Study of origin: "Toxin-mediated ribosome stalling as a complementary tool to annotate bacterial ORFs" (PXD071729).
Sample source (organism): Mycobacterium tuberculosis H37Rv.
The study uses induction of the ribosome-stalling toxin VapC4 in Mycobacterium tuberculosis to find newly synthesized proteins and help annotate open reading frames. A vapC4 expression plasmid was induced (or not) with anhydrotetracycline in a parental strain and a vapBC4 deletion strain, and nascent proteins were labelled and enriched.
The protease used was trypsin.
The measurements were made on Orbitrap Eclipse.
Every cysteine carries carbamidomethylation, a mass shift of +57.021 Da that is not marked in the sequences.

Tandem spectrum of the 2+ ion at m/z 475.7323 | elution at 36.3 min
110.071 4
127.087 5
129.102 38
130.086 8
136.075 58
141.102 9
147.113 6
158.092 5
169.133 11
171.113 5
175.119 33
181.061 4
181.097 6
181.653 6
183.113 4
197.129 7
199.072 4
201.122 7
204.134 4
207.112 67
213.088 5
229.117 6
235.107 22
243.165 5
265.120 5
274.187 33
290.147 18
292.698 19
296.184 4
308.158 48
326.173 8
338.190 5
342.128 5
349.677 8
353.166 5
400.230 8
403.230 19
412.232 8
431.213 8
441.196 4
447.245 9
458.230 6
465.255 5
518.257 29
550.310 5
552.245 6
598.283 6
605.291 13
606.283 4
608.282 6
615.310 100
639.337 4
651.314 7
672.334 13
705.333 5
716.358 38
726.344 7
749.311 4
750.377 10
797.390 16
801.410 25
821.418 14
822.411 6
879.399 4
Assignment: AYTPDEVR (99%)
Intensity explained: 58%
Backbone bonds with an ion: 6 of 7
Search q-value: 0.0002
Peak identities: 136.075 [imm. Y], 158.092 [y1-NH3], 175.119 [y1], 201.122 [int EV-CO], 207.112 [a2], 213.088 [int PD], 229.117 [int EV], 235.107 [b2], 265.120 [int YT], 274.187 [y2], 308.158 [y5++], 342.128 [int PDE], 349.677 [y6-H2O++], 403.230 [y3], 431.213 [y7-H2O++], 441.196 [int PDEV], 518.257 [y4], 598.283 [y5-NH3], 615.310 [y5], 716.358 [y6]